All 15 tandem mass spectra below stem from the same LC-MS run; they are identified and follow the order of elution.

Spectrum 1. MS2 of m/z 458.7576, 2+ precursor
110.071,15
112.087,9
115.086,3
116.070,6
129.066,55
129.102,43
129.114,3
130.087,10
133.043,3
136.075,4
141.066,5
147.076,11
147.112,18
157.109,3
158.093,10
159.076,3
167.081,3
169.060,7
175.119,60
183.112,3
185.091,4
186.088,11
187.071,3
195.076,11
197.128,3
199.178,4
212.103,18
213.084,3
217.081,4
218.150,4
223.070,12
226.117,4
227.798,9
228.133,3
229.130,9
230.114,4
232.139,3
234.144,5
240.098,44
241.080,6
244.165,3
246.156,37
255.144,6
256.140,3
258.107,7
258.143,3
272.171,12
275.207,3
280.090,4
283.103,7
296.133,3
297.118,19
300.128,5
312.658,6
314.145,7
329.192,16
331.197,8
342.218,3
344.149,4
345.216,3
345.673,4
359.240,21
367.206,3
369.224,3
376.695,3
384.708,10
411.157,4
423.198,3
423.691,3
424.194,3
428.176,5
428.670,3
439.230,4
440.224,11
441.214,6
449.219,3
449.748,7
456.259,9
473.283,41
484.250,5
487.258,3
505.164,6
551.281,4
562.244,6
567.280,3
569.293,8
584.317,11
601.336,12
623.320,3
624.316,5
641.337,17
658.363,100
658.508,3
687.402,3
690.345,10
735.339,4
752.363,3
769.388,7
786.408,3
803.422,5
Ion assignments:
- 147.11: y1
- 234.14: y2
- 331.20: y3
- 687.40: y6
- 230.11: b2
- 129.10: y1-H2O
- 130.09: y1-NH3
- 212.10: b2-H2O
- 213.08: b2-NH3
- 569.29: b5-NH3
- 449.75: parent-H2O 2+
Best hit: QTDKLPSK
Chance of being right: 0.90
Lower-ranked matches: n/a
Precursor error: -2.1 ppm
Matched intensity: 13%
From protein: DNA topoisomerase 2-beta (Top2b, Q64511)

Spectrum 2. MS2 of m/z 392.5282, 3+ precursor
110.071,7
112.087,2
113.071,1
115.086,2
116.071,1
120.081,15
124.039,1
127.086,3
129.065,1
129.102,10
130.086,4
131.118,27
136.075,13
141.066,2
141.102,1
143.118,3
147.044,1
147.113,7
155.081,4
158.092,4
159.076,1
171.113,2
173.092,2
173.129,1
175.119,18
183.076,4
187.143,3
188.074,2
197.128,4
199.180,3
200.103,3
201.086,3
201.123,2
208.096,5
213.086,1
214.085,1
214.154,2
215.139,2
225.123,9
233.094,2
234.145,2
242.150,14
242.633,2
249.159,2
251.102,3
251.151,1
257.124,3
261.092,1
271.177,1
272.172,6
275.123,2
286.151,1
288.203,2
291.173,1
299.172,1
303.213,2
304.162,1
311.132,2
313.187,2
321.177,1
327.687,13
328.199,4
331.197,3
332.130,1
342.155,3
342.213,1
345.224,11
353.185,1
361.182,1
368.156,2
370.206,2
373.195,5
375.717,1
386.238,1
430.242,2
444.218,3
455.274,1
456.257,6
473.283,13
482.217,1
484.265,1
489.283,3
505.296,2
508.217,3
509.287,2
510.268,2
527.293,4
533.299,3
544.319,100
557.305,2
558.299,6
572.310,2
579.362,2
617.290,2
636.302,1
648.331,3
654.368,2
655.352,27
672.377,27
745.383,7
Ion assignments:
- 147.11: y1
- 303.21: y2
- 533.30: y4
- 648.33: y5
- 745.38: y6
- 373.20: y6 2+
- 261.09: b2
- 332.13: b3
- 129.10: y1-H2O
- 130.09: y1-NH3
- 233.09: a2
- 112.09: imm R-NH3
Best hit: MEAVPDTERK
Chance of being right: 0.90
Lower-ranked matches: n/a
Precursor error: -2.1 ppm
Matched intensity: 9%
From protein: (E3-independent) E2 ubiquitin-conjugating enzyme UBE2O (Ube2o, Q6ZPJ3)

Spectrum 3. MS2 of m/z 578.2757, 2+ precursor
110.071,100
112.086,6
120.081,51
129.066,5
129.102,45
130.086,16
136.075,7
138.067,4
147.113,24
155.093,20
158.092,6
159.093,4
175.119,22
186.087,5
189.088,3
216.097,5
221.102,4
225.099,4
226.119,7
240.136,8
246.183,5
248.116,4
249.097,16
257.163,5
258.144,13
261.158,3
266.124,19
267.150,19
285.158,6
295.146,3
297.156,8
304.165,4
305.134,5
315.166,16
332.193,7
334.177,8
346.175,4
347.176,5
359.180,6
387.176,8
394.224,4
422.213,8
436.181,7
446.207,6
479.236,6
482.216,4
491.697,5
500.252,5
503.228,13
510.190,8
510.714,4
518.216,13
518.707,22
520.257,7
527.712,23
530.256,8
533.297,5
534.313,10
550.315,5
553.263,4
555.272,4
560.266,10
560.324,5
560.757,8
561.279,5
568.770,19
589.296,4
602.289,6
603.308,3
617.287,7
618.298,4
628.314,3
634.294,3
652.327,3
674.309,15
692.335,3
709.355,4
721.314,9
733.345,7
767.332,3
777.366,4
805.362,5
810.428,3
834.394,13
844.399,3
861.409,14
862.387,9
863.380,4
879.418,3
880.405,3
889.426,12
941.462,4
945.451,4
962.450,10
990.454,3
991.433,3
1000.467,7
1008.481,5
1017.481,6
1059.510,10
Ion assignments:
- 147.11: y1
- 261.16: y2
- 861.41: y7
- 1008.48: y8
- 295.15: b2
- 767.33: b6
- 129.10: y1-H2O
- 130.09: y1-NH3
- 500.25: y4-NH3
- 628.31: y5-NH3
- 844.40: y7-NH3
- 990.45: y8-H2O
- 991.43: b8-H2O
- 267.15: a2
- 120.08: imm F
Best hit: FFSEQQQNK
Chance of being right: 0.98
Lower-ranked matches: n/a
Precursor error: +1.0 ppm
Matched intensity: 22%
From protein: Protein PRRC2C (Prrc2c, Q3TLH4)

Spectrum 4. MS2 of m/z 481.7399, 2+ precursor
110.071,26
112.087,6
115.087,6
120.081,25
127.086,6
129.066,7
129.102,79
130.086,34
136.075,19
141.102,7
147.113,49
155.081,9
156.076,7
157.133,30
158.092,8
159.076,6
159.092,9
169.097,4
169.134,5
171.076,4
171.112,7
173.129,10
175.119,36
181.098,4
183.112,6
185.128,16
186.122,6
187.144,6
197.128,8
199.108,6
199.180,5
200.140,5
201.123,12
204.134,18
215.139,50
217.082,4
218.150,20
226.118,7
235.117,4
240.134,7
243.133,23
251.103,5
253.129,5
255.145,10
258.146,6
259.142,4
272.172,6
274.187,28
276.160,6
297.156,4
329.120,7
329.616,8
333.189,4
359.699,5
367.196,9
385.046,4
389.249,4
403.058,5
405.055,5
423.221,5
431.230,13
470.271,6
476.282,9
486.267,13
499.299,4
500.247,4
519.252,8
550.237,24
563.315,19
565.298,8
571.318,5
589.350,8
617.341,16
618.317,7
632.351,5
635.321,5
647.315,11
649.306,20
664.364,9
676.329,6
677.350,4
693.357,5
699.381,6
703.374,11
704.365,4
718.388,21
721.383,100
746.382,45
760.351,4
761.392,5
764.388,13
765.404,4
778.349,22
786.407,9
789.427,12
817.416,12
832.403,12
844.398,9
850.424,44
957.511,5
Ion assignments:
- 175.12: y1
- 333.19: y3
- 550.24: y5
- 649.31: y6
- 778.35: y7
- 185.13: b2
- 158.09: y1-NH3
- 157.13: a2
- 112.09: imm R-NH3
Best hit: ALEVGC(+57.02)TGR
Chance of being right: 0.90
Lower-ranked matches: n/a
Precursor error: +0.1 ppm
Matched intensity: 13%

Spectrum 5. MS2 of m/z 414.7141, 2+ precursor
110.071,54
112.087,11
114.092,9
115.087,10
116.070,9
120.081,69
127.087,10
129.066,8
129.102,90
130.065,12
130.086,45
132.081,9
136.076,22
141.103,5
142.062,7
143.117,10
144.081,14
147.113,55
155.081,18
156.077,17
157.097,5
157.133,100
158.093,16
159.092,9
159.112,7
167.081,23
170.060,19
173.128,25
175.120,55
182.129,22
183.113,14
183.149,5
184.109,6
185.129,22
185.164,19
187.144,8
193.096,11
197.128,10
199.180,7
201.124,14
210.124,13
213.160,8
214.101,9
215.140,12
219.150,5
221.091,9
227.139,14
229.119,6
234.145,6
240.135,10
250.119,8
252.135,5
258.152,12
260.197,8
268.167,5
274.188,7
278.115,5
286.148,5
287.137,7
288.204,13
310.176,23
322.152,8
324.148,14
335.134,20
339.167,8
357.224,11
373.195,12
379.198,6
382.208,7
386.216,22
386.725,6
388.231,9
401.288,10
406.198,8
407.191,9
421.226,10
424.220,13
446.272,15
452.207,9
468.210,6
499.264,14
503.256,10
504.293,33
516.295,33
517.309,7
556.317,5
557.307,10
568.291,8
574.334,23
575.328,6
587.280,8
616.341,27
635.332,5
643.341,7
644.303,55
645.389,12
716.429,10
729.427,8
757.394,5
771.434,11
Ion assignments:
- 147.11: y1
- 310.18: y2
- 424.22: y3
- 587.28: y4
- 644.30: y5
- 757.39: y6
- 379.20: y6 2+
- 185.13: b2
- 129.10: y1-H2O
- 130.09: y1-NH3
- 407.19: y3-NH3
- 157.13: a2
- 406.20: parent-NH3 2+
- 335.13: internal GYN
- 136.08: imm Y
Best hit: ALGYNYK
Chance of being right: 0.99
Lower-ranked matches: n/a
Precursor error: -5.0 ppm
Matched intensity: 31%
From protein: Rab GTPase-binding effector protein 1 (Rabep1, O35551)

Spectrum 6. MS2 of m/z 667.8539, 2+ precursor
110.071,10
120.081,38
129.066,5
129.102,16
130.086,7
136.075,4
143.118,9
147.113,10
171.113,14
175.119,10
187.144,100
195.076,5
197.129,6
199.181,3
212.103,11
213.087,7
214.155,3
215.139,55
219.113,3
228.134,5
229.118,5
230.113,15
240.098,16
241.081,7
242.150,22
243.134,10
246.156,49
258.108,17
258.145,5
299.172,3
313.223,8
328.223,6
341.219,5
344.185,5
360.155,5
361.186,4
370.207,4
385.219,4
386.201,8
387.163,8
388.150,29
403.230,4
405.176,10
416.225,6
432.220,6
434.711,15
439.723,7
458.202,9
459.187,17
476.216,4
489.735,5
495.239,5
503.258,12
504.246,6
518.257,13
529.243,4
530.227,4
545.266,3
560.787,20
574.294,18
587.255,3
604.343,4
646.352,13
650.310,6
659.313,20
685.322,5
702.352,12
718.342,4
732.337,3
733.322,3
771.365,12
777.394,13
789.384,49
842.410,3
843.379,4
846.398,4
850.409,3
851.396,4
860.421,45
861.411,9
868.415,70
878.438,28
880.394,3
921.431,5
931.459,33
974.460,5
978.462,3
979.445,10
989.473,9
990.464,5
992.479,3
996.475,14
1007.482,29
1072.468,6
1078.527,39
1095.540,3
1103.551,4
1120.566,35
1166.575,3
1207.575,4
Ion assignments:
- 147.11: y1
- 403.23: y3
- 518.26: y4
- 646.35: y5
- 777.39: y6
- 878.44: y7
- 439.72: y7 2+
- 1007.48: y8
- 504.25: y8 2+
- 1120.57: y9
- 560.79: y9 2+
- 215.14: b2
- 328.22: b3
- 129.10: y1-H2O
- 130.09: y1-NH3
- 258.15: y2-NH3
- 385.22: y3-H2O
- 386.20: y3-NH3
- 860.42: y7-H2O
- 861.41: y7-NH3
- 989.47: y8-H2O
- 990.46: y8-NH3
- 495.24: y8-H2O 2+
- 197.13: b2-H2O
- 187.14: a2
- 476.22: internal TMKD
Best hit: TIIETMKDQQK
Chance of being right: 0.99
Lower-ranked matches: n/a
Precursor error: +1.6 ppm
Matched intensity: 37%
From protein: SH3 domain-containing kinase-binding protein 1 (Sh3kbp1, Q8R550)
Likely also present: VAAVQPPEEGPSR (2+), giving b2 171.11, y1 175.12, b3 242.15, b4 341.22, y4 416.23, y5 545.27, y7 771.37, y8 868.42, y9 996.48, y10 1095.54, y11 1166.58

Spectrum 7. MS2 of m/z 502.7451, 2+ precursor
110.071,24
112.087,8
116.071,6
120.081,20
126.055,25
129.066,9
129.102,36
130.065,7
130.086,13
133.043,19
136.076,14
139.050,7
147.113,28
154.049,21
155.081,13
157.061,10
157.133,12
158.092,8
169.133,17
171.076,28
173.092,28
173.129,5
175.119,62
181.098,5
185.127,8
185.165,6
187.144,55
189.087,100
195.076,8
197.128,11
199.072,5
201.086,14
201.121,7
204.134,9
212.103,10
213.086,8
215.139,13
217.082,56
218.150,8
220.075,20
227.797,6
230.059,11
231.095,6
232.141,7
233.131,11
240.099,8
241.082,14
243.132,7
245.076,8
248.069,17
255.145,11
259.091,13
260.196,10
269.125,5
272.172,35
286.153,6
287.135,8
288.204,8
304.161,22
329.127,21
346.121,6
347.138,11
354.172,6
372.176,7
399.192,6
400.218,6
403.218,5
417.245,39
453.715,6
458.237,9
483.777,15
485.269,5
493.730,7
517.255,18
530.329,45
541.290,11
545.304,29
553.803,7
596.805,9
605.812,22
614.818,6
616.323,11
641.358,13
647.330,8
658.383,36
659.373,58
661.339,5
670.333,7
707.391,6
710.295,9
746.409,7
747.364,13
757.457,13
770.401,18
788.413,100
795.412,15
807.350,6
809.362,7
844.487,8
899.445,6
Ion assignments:
- 175.12: y1
- 304.16: y2
- 417.25: y3
- 530.33: y4
- 659.37: y5
- 788.41: y6
- 217.08: b2
- 346.12: b3
- 158.09: y1-NH3
- 286.15: y2-H2O
- 287.14: y2-NH3
- 400.22: y3-NH3
- 641.36: y5-H2O
- 770.40: y6-H2O
- 899.45: y7-H2O
- 199.07: b2-H2O
- 189.09: a2
- 372.18: internal EEL
- 112.09: imm R-NH3
Best hit: SEEELLER
Chance of being right: 0.90
Lower-ranked matches: n/a
Precursor error: -6.5 ppm
Matched intensity: 35%
From protein: SH3 and PX domain-containing protein 2B (Sh3pxd2b, A2AAY5)

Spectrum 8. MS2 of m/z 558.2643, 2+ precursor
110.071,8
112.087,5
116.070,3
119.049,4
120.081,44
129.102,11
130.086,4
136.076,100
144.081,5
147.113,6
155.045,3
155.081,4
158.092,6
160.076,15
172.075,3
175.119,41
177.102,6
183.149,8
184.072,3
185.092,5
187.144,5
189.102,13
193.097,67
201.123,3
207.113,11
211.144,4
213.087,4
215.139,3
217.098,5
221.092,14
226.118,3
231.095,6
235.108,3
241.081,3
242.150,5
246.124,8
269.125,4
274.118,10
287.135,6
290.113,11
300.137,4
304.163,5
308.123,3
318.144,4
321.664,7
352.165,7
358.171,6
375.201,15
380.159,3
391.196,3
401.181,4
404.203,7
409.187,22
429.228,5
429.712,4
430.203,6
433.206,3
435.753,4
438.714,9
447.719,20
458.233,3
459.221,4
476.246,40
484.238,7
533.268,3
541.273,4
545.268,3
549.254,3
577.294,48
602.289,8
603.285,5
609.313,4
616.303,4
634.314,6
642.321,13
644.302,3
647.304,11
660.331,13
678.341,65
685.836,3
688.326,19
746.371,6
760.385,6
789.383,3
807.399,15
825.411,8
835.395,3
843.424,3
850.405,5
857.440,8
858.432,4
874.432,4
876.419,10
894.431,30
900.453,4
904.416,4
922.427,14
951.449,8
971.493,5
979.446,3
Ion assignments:
- 147.11: y1
- 484.24: y4
- 647.30: y5
- 760.39: y6
- 857.44: y7
- 429.23: y7 2+
- 129.10: y1-H2O
- 130.09: y1-NH3
- 241.08: b2-H2O
- 231.10: a2
- 549.25: parent-H2O 2+
- 136.08: imm Y
Best hit: EEPLYSSYK
Chance of being right: 0.99
Lower-ranked matches: n/a
Precursor error: -3.8 ppm
Matched intensity: 17%
From protein: Anoctamin-10 (Ano10, Q8BH79)

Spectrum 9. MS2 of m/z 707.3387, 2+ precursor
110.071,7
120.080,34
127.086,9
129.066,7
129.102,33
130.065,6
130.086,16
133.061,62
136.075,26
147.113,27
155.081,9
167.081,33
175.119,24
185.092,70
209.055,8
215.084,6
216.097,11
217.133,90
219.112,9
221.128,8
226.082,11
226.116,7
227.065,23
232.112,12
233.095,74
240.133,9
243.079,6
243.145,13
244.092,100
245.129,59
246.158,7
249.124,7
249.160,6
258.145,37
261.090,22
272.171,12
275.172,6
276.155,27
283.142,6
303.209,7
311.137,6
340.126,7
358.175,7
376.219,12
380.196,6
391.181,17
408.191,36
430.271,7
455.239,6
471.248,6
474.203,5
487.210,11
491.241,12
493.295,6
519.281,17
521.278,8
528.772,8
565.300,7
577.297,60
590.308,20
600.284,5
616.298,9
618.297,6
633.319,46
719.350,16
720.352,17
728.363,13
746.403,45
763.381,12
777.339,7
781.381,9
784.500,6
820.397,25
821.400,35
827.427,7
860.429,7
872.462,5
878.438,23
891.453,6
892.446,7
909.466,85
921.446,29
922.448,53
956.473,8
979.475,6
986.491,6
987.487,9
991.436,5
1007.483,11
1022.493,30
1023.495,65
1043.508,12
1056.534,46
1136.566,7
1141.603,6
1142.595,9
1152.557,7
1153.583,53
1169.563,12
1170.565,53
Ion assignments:
- 147.11: y1
- 276.16: y2
- 391.18: y3
- 519.28: y4
- 633.32: y5
- 746.40: y6
- 909.47: y7
- 455.24: y7 2+
- 1056.53: y8
- 528.77: y8 2+
- 1153.58: y9
- 577.30: y9 2+
- 261.09: b2
- 1023.50: b8
- 129.10: y1-H2O
- 130.09: y1-NH3
- 258.15: y2-H2O
- 616.30: y5-NH3
- 891.45: y7-H2O
- 892.45: y7-NH3
- 1136.57: y9-NH3
- 243.08: b2-H2O
- 233.10: a2
- 408.19: internal PFY
- 487.21: internal NKDE
- 521.28: internal PFYI
- 120.08: imm F
- 136.08: imm Y
Best hit: EMPFYINKDEK
Chance of being right: 0.99
Lower-ranked matches: n/a
Precursor error: -1.2 ppm
Matched intensity: 41%
From protein: R86 (Serpinb9b, Q9DAV6)

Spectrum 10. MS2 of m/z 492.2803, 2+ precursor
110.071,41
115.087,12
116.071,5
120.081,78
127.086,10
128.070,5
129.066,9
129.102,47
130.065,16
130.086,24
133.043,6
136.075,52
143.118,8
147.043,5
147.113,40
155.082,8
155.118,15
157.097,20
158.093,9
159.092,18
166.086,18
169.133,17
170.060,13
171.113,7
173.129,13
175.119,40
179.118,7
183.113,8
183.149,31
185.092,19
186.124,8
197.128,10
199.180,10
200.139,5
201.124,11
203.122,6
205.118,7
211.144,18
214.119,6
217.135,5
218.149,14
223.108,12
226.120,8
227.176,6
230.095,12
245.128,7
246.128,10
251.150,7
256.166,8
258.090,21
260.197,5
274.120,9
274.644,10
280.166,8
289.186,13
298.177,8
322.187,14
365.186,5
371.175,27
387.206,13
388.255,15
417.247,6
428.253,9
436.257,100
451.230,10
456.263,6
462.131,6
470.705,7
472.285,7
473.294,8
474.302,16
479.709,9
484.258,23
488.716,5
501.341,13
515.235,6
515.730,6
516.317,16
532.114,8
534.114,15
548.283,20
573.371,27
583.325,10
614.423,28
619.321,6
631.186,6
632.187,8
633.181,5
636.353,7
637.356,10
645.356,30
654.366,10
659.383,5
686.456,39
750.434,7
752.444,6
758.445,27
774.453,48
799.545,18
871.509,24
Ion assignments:
- 175.12: y1
- 417.25: y3
- 516.32: y4
- 645.36: y5
- 758.45: y6
- 428.25: y7 2+
- 129.07: b2
- 226.12: b3
- 158.09: y1-NH3
Best hit: AGPLEVLER
Chance of being right: 0.90
Lower-ranked matches: n/a
Precursor error: +1.3 ppm
Matched intensity: 10%
From protein: Phostensin (Ppp1r18, Q8BQ30)
Likely also present: IPC(+57.02)LIVAAK (2+), giving y1 147.11, b2 211.14, y2 218.15, y3 289.19, b3 371.18, y4 388.26, b4 484.26, y5 501.34, y6 614.42, y7 774.45, y8 871.51

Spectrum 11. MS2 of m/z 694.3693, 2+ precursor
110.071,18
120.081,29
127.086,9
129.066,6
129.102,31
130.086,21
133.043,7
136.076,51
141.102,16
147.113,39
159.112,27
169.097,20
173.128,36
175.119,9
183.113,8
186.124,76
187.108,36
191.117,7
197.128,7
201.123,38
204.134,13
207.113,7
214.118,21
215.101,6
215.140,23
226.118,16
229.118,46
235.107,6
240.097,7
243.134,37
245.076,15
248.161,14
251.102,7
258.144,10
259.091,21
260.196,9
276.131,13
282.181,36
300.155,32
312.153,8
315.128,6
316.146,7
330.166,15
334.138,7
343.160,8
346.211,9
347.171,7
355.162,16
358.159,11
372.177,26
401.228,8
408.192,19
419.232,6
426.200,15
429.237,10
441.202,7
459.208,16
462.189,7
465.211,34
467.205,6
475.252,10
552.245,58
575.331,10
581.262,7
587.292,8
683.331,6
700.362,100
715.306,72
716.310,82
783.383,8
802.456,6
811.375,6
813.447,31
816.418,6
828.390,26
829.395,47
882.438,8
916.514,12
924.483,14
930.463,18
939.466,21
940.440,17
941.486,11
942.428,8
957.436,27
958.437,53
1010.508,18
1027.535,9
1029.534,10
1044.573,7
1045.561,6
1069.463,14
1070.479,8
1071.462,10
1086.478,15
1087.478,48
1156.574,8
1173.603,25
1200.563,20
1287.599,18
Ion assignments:
- 147.11: y1
- 346.21: y3
- 475.25: y4
- 700.36: y6
- 813.45: y7
- 229.12: b2
- 300.16: b3
- 129.10: y1-H2O
- 130.09: y1-NH3
- 258.14: y2-NH3
- 683.33: y6-NH3
- 924.48: y8-NH3
- 201.12: a2
- 120.08: imm F
Best hit: IDAFQLPQEAQK
Chance of being right: 0.90
Lower-ranked matches: n/a
Precursor error: +7.0 ppm
Matched intensity: 21%
From protein: Utrophin (Utrn, E9Q6R7)
Likely also present: VSLEEIYSGC(+57.02)TK (2+), giving b2 187.11, y2 248.16, y3 408.19, b4 429.24, y4 465.21, y5 552.25, y6 715.31, y7 828.39, y8 957.44, y9 1086.48

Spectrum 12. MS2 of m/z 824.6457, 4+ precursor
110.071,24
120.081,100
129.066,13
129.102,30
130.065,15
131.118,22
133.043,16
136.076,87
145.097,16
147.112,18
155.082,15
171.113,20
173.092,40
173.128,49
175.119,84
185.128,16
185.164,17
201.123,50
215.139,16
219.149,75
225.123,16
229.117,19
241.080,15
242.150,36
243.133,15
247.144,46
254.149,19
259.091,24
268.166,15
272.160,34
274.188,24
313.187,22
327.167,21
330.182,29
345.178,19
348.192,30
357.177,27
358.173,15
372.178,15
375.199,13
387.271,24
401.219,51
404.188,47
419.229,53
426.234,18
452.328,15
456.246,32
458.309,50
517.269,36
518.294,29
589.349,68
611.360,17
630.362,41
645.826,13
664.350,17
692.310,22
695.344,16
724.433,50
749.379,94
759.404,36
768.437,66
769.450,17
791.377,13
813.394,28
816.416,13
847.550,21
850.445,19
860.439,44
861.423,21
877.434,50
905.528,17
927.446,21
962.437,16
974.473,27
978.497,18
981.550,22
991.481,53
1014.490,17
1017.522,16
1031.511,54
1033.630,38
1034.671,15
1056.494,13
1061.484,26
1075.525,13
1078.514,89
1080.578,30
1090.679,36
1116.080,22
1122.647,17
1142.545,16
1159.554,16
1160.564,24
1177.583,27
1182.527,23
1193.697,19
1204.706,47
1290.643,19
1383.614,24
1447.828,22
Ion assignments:
- 175.12: y1
- 274.19: y2
- 387.27: y3
- 458.31: y4
- 589.35: y5
- 749.38: y6
- 877.43: y7
- 991.48: y8
- 1078.51: y9
- 1177.58: y10
- 247.14: b2
- 348.19: b3
- 419.23: b4
- 518.29: b5
- 1061.48: y9-NH3
- 1160.56: y10-NH3
- 330.18: b3-H2O
- 401.22: b4-H2O
- 219.15: a2
- 242.15: internal AVA
- 254.15: internal VTA-H2O
- 272.16: internal VTA
- 110.07: imm H
- 120.08: imm F
- 133.04: imm C(cam)
- 136.08: imm Y
Best hit: FVTAVATGGPDNQVHFEGYQVSNQC(+57.02)MALVR
Chance of being right: 0.90
Lower-ranked matches: n/a
Precursor error: -0.4 ppm
Matched intensity: 42%
From protein: Nuclear protein localization protein 4 homolog (Nploc4, P60670)
Likely also present: TVSGVNGPLVILDHVK (2+), giving y1 147.11, b2 201.12, b4 345.18, y6 724.43, y11 1204.71, y14 1447.83

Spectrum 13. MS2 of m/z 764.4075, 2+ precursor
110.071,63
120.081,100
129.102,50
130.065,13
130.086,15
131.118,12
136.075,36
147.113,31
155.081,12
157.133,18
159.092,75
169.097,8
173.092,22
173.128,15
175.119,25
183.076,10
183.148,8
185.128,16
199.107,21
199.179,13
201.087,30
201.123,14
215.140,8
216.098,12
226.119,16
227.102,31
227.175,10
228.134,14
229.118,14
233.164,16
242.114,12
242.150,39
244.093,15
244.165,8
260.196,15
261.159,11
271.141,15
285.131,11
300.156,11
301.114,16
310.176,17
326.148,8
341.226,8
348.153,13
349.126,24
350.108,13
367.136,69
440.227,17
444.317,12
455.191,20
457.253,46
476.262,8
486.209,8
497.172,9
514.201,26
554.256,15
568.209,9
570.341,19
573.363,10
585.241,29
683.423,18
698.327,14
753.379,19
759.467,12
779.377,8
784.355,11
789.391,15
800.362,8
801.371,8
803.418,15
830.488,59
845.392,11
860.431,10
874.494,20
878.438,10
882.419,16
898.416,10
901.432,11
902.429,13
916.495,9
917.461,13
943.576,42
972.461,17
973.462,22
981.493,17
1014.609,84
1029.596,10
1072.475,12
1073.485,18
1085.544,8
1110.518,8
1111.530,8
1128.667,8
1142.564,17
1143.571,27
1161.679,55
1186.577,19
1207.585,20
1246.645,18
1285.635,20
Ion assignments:
- 175.12: y1
- 457.25: y4
- 570.34: y5
- 683.42: y6
- 830.49: y7
- 943.58: y8
- 1014.61: y9
- 1161.68: y10
- 367.14: b3
- 514.20: b4
- 585.24: b5
- 698.33: b6
- 845.39: b7
- 440.23: y4-NH3
- 349.13: b3-H2O
- 350.11: b3-NH3
- 497.17: b4-NH3
- 568.21: b5-NH3
- 486.21: a4
- 110.07: imm H
- 120.08: imm F
Best hit: DNHFAIFIIPQGR
Chance of being right: 0.99
Lower-ranked matches: n/a
Precursor error: +0.7 ppm
Matched intensity: 37%
From protein: eEF1A lysine and N-terminal methyltransferase (Mettl13, Q91YR5)
Likely also present: EAFLNTEDKGDSLDSVEALIK (3+), giving y1 147.11, b2 201.09, y2 260.20, b3 348.15, y4 444.32, y5 573.36, y7 759.47, y8 874.49, y12 1246.65

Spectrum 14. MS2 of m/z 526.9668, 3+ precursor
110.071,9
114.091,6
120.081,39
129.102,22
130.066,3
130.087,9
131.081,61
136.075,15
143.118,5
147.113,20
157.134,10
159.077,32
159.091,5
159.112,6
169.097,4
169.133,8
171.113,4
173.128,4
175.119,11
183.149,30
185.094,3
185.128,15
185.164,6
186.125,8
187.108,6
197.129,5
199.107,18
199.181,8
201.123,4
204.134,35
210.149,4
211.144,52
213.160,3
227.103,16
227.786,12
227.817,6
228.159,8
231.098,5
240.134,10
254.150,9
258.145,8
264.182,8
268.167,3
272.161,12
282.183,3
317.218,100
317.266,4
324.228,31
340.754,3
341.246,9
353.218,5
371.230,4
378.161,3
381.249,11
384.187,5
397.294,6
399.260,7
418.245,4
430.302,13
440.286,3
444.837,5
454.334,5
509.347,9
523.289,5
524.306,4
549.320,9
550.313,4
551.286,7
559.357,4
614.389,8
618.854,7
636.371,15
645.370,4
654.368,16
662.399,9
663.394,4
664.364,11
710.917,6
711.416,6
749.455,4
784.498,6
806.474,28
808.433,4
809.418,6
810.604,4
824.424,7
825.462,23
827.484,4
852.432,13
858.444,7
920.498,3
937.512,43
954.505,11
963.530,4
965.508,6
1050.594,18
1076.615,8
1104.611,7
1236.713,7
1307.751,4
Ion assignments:
- 147.11: y1
- 131.08: y2 2+
- 254.15: y4 2+
- 663.39: y5
- 1236.71: y10
- 618.85: y10 2+
- 1307.75: y11
- 654.37: y11 2+
- 201.12: b2
- 272.16: b3
- 129.10: y1-H2O
- 130.09: y1-NH3
- 645.37: y11-H2O 2+
- 173.13: a2
- 120.08: imm F
Best hit: TVAAELAIFRVFNK
Chance of being right: 0.85
Lower-ranked matches: n/a
Precursor error: -9.1 ppm
Matched intensity: 20%
From protein: Activating signal cointegrator 1 complex subunit 3 (Ascc3, E9PZJ8)

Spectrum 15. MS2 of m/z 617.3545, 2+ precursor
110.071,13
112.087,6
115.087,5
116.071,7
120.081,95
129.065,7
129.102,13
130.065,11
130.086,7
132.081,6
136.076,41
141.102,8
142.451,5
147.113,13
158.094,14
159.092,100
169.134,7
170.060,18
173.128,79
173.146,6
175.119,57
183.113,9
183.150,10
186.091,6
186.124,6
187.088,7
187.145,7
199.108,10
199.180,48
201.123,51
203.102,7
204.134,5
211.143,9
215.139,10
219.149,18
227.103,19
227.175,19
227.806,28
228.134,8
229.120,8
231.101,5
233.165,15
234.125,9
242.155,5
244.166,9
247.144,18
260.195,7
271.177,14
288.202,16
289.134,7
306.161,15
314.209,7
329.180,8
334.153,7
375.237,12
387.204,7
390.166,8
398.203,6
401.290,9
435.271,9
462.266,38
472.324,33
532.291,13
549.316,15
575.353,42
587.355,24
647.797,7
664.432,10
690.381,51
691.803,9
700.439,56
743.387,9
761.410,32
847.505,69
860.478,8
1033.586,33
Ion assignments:
- 175.12: y1
- 288.20: y2
- 401.29: y3
- 472.32: y4
- 587.36: y5
- 700.44: y6
- 847.51: y7
- 1033.59: y8
- 201.12: b2
- 387.20: b3
- 158.09: y1-NH3
- 271.18: y2-NH3
- 183.11: b2-H2O
- 173.13: a2
- 199.18: internal LI-CO
- 227.18: internal LI
- 229.12: internal LD
- 306.16: internal WF-CO
- 334.15: internal WF
- 112.09: imm R-NH3
- 120.08: imm F
- 159.09: imm W
Best hit: SIWFLDALIR
Chance of being right: 0.99
Lower-ranked matches: n/a
Precursor error: +2.2 ppm
Matched intensity: 53%
From protein: DNA-directed RNA polymerase I subunit RPA49 (Polr1e, Q8K202)

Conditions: This sample is of Mus musculus origin. FASP digestion (TCEP reduction, iodoacetamide alkylation, trypsin/LysC), C18 StageTip desalting; nanoLC on 50 cm C18 column, 150 min gradient, Orbitrap Exploris 480, data-dependent HCD acquisition, label-free quantification. Protein cleavage by trypsin. Spectra were recorded on Orbitrap Exploris 480 using HCD fragmentation.